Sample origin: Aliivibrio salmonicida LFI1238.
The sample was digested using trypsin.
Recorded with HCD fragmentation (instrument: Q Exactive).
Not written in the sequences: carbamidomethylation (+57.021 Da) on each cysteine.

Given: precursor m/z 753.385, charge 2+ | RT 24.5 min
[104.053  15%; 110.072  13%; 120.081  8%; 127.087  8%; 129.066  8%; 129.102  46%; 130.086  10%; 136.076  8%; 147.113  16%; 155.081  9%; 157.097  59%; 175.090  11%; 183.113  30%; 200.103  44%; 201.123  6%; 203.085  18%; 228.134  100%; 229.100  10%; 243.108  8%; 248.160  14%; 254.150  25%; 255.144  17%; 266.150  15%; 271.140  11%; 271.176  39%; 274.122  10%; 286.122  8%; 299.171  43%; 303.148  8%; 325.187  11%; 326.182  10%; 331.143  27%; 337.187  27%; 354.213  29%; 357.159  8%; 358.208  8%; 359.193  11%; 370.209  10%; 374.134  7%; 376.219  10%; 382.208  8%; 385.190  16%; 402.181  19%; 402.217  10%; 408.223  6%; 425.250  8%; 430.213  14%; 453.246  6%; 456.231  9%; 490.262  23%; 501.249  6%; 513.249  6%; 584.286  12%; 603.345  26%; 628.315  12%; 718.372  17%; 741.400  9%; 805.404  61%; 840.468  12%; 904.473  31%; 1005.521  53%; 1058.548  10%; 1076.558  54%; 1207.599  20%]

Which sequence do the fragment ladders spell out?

Precursor m/z 753.385, charge 2+, neutral mass 1504.755 Da.

y ions: C-terminus first, starting mass water plus a proton (19.018):
y1 147.113: +128.095 = K
y2 248.160: +101.047 = T
y3 376.219: +128.059 = Q
y4 490.262: +114.043 = N
y5 603.345: +113.083 = L/I
y6 718.372: +115.027 = D
y7 805.404: +87.032 = S
y8 904.473: +99.069 = V
y9 1005.521: +101.048 = T
y10 1076.558: +71.037 = A
y11 1207.599: +131.041 = M
Gap from the last y ion to MH+: 298.16 = a gap (residues unknown)

The b series is read from the N-terminus and starts from a proton (1.007):
b(n) 157.097: +156.090 = possibly R, or G + V
b(n) 228.134: +71.037 = A
b(n) 299.171: +71.037 = A
b(n) 430.213: +131.042 = M
b(n) 501.249: +71.036 = A

Putting the steps together: [156.090]AAMATVSDLNQTK. This is not a full sequence. L stands for leucine or isoleucine, which have the same mass.

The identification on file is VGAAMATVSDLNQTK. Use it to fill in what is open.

The gap of 156.090 is VG, calculated 156.090.
Whole peptide: calculated 1504.756 Da, measured 1504.755.

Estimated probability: 99%
Annotated peaks:
y1	147.113
y2	248.160
y3	376.219
y4	490.262
y5	603.345
y6	718.372
y7	805.404
y8	904.473
y9	1005.521
y10	1076.558
y11	1207.599
b2	157.097
b3	228.134
b4	299.171
b5	430.213
b6	501.249
y1-NH3	130.086
y3-H2O	358.208
y3-NH3	359.193
y10-H2O	1058.548
b7-H2O	584.286
a2	129.102
a4	271.176
a5	402.217
int(GA)	129.066
int(AM-CO)	175.090
int(TV-H2O)	183.113
int(GAA)	200.103
int(TV)	201.123
int(AM)	203.085
int(NQ)	243.108
int(AAM)	274.122
int(GAAM)	331.143
immonium M	104.053